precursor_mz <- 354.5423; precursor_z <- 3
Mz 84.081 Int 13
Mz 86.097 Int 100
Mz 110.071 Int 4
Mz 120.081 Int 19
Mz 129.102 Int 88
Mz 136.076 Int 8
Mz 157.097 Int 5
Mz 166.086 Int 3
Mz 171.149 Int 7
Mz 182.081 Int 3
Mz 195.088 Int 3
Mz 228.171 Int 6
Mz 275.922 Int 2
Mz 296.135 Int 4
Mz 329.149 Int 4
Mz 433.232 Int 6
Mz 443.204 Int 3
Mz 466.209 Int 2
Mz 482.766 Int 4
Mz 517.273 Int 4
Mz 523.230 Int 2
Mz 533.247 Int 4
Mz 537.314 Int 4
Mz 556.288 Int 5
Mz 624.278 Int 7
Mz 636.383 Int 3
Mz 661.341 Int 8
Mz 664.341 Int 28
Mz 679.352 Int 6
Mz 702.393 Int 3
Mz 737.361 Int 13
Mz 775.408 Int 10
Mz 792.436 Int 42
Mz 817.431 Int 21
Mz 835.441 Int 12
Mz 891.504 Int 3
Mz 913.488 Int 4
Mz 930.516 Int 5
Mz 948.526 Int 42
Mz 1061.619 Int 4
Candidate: IGVKFRNDL - confident
Mods: none | Monoisotopic mass: 1060.6029 Da | Explained intensity: 72% | Residues the ladder does not order: R6-D8
Peak annotations: {"84.081": "Imm-K-NH3", "86.097": "Imm-L/I", "120.081": "Imm-F", "129.102": "int GV-CO", "157.097": "int GV", "228.171": "int VK", "517.273": "y4", "533.247": "int FRND", "664.341": "y5", "775.408": "y6-NH3", "792.436": "y6", "891.504": "y7", "913.488": "b8-NH3", "930.516": "b8", "948.526": "y8"}
Likely interfering peptide: VVKITGHFY (3+, m/z 355.20): y1 182.081, y2 329.149, y3 466.209, y4 523.230, y5 624.278, y6 737.361

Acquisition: Organisms in this study: Homo sapiens and Human immunodeficiency virus 1. The sample: strain: CD4.221-C*12:02; material: B lymphoblastoid cells; treatment: HIV-1 NL4-3 PolV472A infection; genotype: virus Pol V472A mutant; time: 3 days post infection; extract: HLA class I peptides (W6/32 immunoprecipitation); fraction: even fraction pool. Prep note: protease digestion skipped. Mass spectrometer: Q Exactive HF.